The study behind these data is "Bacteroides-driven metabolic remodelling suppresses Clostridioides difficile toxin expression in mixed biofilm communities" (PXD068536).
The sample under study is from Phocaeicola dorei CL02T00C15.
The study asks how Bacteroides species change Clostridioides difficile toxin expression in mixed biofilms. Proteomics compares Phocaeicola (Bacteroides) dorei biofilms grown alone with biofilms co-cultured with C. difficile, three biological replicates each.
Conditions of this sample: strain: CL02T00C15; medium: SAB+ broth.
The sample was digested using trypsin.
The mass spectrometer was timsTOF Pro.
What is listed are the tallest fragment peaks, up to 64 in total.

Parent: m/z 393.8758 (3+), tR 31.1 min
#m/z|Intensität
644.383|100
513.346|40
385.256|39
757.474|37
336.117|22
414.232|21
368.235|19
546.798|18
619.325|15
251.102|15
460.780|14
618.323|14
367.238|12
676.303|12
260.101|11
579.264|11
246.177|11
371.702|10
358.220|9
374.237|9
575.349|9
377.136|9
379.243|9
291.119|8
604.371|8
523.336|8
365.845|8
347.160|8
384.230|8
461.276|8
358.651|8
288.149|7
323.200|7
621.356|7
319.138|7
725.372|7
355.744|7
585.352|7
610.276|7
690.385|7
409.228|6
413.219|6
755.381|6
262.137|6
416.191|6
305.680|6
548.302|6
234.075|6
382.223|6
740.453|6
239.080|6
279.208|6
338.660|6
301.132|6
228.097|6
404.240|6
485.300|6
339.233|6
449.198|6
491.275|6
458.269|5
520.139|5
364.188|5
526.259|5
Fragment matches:
385.26: y3
513.35: y4
644.38: y5
757.47: y6
379.24: y6++
460.78: y7++
546.80: y9++
368.24: y3-NH3
740.45: y6-NH3
336.12: int. GDY
Assignment: SGDYIMKPIR
Confidence: 99%
Modifications: none | Chemical formula: C52H86N14O15S | Precursor error: -5.3 ppm | Observed mass: 1178.606 Da | Order not shown by the fragments: G2-D3, P8-R10